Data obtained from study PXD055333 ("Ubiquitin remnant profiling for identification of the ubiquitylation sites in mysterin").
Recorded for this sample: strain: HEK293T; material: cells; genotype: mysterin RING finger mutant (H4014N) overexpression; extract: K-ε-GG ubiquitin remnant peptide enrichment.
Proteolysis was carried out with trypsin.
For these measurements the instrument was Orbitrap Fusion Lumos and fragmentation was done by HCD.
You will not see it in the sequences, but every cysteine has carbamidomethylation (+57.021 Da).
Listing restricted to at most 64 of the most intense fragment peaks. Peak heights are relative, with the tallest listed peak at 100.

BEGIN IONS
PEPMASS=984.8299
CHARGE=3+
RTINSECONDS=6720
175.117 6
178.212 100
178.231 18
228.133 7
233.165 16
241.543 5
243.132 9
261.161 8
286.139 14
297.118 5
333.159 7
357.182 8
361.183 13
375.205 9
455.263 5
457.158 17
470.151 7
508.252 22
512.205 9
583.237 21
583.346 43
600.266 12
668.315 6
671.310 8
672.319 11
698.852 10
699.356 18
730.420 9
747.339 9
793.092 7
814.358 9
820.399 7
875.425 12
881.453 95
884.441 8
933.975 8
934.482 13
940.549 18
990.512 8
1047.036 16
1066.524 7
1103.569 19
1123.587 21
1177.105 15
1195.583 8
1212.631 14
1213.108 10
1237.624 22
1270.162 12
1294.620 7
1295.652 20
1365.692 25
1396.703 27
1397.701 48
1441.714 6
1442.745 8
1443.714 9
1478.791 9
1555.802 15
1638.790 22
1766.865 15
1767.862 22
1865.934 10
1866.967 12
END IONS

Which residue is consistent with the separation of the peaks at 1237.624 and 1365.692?
For a gap of 128.068, the match is glutamine (Q), with residue mass 128.059.

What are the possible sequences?
GDLENAFLNLVQCIQNK(gg)PLYFADR, 99%

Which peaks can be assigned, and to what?
| m/z | ion |
|---|---|
| 175.117 | y1 |
| 361.183 | y3 |
| 508.252 | y4 |
| 671.310 | y5 |
| 881.453 | y7 |
| 1123.587 | y8 |
| 1237.624 | y9 |
| 1365.692 | y10 |
| 1478.791 | y11 |
| 1638.790 | y12 |
| 1766.865 | y13 |
| 1865.934 | y14 |
| 1047.036 | y16^2 |
| 1103.569 | y17^2 |
| 1177.105 | y18^2 |
| 1212.631 | y19^2 |
| 286.139 | b3 |
| 600.266 | b6 |
| 747.339 | b7 |
| 875.425 | y13-NH3^2 |
| 512.205 | b5-NH3 |
| 583.237 | b6-NH3 |
| 228.133 | internal LN |
| 233.165 | internal FL-CO |
| 243.132 | internal LE |
| 261.161 | internal FL |
| 375.205 | internal FLN |
| 455.263 | internal NLVQ |
| 1767.862 | y13 13C |

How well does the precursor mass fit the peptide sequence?
Theoretical m/z = 984.8273, thus error = +2.7 ppm.

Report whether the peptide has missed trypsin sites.
None.

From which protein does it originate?
Annexin A2 (ANXA2, P07355), residues 250 to 273.